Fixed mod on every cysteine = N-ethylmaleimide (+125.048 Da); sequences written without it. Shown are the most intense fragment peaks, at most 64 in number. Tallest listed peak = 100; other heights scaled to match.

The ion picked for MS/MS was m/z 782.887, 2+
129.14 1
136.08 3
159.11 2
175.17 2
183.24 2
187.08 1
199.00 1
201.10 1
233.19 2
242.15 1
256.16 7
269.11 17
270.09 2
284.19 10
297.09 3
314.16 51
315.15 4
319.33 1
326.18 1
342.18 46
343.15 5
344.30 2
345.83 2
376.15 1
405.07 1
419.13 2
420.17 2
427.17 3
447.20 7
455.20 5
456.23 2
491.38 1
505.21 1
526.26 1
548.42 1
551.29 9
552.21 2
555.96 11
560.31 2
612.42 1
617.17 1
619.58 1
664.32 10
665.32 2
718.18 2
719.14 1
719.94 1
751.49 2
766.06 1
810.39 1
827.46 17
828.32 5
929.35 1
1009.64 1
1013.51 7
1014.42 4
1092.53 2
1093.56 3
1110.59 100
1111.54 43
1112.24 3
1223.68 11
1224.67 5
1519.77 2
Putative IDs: {"CIIPWYIMTSGR": "99%"}
Modified residues: only the fixed ones; Molecular formula: C72H109N17O18S2; Calculated mass: 1563.7578 Da; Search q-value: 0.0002; From protein: UDP-N-acetylhexosamine pyrophosphorylase (UAP1, Q16222); Position in protein: 158-169; Protein's organism: Homo sapiens; Observed mass: 1563.759 Da
Interpreted peaks: 1110.59 [y9], 314.16 [a2], 342.18 [b2], 1111.54 [y9 isotope], 827.46 [y7], 555.96 [y9++], 1223.68 [y10], 664.32 [y6], 551.29 [y5], 1013.51 [y8], 455.20 [b3], 828.32 [y7 isotope], 1224.67 [y10 isotope], 136.08 [immonium Y], 1093.56 [y9-NH3], 427.17 [a3], 159.11 [immonium W], 665.32 [y6 isotope], 1092.53 [y9-H2O], 420.17 [y4], 552.21 [y5 isotope], 456.23 [b3 isotope], 175.17 [y1]

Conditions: Organisms in this study: Homo sapiens and Mus musculus. Recorded for this sample: extract: in-gel tryptic digest. Enzyme used for proteolysis: trypsin. Instrument: Orbitrap Fusion Lumos, HCD. Low-resolution MS/MS; allow 0.5 m/z on fragment masses.